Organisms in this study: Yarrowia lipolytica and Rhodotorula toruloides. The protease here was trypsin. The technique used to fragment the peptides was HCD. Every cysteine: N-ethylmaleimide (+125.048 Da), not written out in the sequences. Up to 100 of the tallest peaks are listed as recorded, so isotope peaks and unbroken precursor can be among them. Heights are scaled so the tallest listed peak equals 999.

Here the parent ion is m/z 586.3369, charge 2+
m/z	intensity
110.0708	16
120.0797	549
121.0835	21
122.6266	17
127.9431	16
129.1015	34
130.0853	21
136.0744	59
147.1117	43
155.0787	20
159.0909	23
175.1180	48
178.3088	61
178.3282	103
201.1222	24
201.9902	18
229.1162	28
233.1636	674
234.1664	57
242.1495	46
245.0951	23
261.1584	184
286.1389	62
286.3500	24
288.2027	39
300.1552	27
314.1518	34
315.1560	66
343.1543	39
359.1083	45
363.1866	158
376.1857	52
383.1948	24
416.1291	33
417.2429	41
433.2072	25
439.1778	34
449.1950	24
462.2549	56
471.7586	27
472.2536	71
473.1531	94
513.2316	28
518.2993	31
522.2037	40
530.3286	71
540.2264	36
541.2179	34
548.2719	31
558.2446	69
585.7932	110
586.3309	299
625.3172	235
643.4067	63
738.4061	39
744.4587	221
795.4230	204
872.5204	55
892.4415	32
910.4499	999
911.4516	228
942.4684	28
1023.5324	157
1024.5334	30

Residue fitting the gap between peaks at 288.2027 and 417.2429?
Observed 129.0402, residue mass 129.0426, matched to glutamate (E).

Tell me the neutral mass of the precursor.
The neutral mass is 1170.659 Da, from (m/z − 1.00728) × 2.

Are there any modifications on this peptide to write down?
No reportable modification.

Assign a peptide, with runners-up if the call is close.
ADLQTLLEIR (99%)

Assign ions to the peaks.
{"625.3172": "b6-NH3", "744.4587": "y6", "530.3286": "y4", "643.4067": "y5", "872.5204": "y7", "175.1180": "y1", "417.2429": "y3", "738.4061": "b7-NH3", "288.2027": "y2", "300.1552": "b3"}

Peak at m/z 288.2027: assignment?
The identity of the m/z 288.2027 peak is y2: the last 2 residues (IR), charge 1+.